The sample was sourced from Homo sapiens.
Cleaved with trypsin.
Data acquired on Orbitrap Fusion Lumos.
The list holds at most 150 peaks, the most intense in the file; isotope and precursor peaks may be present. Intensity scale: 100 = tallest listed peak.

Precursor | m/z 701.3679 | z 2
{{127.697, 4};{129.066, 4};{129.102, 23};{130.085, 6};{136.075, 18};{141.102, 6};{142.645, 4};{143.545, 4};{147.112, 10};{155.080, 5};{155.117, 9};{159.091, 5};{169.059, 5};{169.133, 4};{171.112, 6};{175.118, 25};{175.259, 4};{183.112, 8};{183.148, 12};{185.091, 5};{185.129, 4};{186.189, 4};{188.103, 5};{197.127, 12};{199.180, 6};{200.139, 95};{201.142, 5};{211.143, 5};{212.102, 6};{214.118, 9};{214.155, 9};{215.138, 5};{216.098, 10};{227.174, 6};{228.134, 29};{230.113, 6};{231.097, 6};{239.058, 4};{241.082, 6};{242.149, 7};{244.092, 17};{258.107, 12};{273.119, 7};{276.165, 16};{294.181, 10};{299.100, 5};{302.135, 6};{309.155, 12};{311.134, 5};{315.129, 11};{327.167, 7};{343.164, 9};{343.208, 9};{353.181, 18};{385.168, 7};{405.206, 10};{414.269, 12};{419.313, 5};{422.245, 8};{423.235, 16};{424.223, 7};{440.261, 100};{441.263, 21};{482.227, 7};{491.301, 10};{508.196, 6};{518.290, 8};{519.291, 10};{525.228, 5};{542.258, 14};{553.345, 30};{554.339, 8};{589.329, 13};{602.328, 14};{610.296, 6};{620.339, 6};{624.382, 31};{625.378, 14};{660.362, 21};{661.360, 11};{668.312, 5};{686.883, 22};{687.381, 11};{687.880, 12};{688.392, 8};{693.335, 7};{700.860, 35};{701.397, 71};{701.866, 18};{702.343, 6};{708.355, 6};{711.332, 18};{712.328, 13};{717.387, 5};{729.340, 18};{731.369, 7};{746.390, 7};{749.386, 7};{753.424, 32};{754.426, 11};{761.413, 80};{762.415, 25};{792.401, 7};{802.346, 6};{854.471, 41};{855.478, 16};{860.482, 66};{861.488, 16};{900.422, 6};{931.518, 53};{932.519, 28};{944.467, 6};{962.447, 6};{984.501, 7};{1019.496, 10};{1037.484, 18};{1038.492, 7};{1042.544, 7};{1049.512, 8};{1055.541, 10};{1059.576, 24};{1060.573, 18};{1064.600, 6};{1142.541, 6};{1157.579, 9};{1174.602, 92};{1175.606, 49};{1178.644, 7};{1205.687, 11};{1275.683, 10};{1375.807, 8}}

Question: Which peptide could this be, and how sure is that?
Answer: {"NIDQAVTAALETR": "secure"}

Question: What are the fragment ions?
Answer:
  175.118 y(1)
  276.165 y(2)
  405.206 y(3)
  518.290 y(4)
  589.329 y(5)
  660.362 y(6)
  761.413 y(7)
  860.482 y(8)
  931.518 y(9)
  1059.576 y(10)
  1174.602 y(11)
  228.134 b(2)
  542.258 b(5)
  1042.544 y(10)-NH3
  1157.579 y(11)-NH3
  525.228 b(5)-NH3
  200.139 a(2)
  315.129 internal DQA
  201.142 a(2) iso1
  661.360 y(6) iso1
  762.415 y(7) iso1
  861.488 y(8) iso1
  932.519 y(9) iso1
  1060.573 y(10) iso1
  1175.606 y(11) iso1

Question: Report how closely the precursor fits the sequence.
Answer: Theory gives m/z 701.3703; the error is then -3.4 ppm.